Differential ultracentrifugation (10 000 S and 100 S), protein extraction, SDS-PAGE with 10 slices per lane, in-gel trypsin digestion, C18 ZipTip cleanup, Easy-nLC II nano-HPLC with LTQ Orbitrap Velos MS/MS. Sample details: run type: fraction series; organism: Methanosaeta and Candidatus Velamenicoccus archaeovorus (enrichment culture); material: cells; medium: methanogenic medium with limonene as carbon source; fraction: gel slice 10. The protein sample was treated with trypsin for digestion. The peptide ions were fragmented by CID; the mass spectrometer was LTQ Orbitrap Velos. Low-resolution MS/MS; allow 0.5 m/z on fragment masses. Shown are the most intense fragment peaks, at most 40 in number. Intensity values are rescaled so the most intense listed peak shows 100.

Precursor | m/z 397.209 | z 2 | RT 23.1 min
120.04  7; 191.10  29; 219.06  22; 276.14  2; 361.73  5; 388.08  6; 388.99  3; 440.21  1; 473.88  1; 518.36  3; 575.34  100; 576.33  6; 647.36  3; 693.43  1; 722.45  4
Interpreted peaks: 120.04 [imm(F)] | 191.10 [a2] | 219.06 [b2] | 361.73 [y6++] | 575.34 [y5] | 576.33 [y5 13C] | 647.36 [b6] | 722.45 [y6]
Candidate sequences:
  AFGEIEK (0.99)
Bonds covered: 3 of 6
Precursor neutral mass: 792.403 Da